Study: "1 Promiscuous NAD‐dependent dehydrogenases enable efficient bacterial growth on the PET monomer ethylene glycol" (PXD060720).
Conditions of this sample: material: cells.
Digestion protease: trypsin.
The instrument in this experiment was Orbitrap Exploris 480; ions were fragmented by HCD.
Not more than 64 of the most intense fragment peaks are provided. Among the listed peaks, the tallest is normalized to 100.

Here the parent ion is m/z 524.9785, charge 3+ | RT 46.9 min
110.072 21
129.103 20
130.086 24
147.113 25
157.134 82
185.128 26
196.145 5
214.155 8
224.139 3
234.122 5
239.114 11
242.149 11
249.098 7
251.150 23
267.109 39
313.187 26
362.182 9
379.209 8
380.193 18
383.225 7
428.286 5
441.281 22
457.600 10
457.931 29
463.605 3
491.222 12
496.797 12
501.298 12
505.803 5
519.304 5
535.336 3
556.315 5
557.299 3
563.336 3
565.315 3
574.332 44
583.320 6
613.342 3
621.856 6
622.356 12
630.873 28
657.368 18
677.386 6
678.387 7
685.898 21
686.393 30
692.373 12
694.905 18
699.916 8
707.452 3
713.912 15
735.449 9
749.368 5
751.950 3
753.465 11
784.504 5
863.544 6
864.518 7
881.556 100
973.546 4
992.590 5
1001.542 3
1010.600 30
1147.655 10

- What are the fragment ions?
  147.113 -> y1 | 428.286 -> y4 | 784.504 -> y7 | 881.556 -> y8 | 441.281 -> y8²⁺ | 1010.600 -> y9 | 505.803 -> y9²⁺ | 1147.655 -> y10 | 574.332 -> y10²⁺ | 630.873 -> y11²⁺ | 694.905 -> y12²⁺ | 463.605 -> y12³⁺ | 501.298 -> y13³⁺ | 185.128 -> b2 | 313.187 -> b3 | 692.373 -> b6 | 621.856 -> b11²⁺ | 657.368 -> b12²⁺ | 713.912 -> b13²⁺ | 129.103 -> y1-H2O | 130.086 -> y1-NH3 | 863.544 -> y8-H2O | 992.590 -> y9-H2O | 496.797 -> y9-H2O²⁺ | 622.356 -> y11-NH3²⁺ | 685.898 -> y12-H2O²⁺ | 686.393 -> y12-NH3²⁺ | 613.342 -> b11-NH3²⁺ | 157.134 -> a2 | 519.304 -> parent-NH3³⁺ | 214.155 -> internal LQ-CO | 239.114 -> internal HE-CO | 242.149 -> internal LQ | 249.098 -> internal HE-H2O | 251.150 -> internal LH | 267.109 -> internal HE | 362.182 -> internal LHE-H2O | 379.209 -> internal QLH | 380.193 -> internal LHE | 110.072 -> imm(H)

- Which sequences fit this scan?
  ALQLHEPSLRPALK (99%)